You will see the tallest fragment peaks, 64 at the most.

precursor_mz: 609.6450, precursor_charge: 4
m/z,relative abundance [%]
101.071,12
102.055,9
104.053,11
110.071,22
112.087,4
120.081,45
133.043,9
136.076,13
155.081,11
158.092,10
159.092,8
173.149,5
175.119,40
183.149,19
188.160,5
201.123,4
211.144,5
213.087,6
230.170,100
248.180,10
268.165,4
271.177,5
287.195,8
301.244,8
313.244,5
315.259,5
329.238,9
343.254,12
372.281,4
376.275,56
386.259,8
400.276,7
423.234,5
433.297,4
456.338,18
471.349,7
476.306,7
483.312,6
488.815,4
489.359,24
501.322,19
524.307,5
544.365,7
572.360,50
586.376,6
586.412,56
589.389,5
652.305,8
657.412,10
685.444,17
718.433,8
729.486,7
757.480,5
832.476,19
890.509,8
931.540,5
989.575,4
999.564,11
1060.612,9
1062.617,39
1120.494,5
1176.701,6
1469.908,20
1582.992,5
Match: [+229.1629]-GITALQADIK[+229.1629]LPGIPIK[+229.1629]
Confidence: almost certain
Could also be: n/a
Mass error: +0.6 ppm | Explained intensity: 47% | Bond coverage: 10 of 16 | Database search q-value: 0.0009 | Order not fixed by the main ion series: G1-I2, Q6-D8, I9-K10, P12-I14
Peak labels: immonium Q at 101.071, whole tag at 230.170, int LPG at 268.165, a2 at 372.281, y1 at 376.275, b2 at 400.276, y2-18 at 471.349, b3-18 at 483.312, y2 at 489.359, b3 at 501.322, a4 at 544.365, b4 at 572.360, int DIK[+229.1629] at 586.376, y3 at 586.412, int ADIK[+229.1629] at 657.412, b5 at 685.444, b8 at 999.564, b10 at 1469.908, b11 at 1582.992

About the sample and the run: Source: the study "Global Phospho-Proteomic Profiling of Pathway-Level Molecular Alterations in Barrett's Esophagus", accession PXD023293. The sample derives from Homo sapiens. The sample: material: esophageal biopsy; multiplexed: Barrett's esophagus, paired adjacent normal and non-Barrett's control biopsies. Digestion protease: trypsin. Instrument for these spectra: Q Exactive HF-X. The peak lists were processed by MaxQuant, which moves fragments of known charge to their 1+ m/z.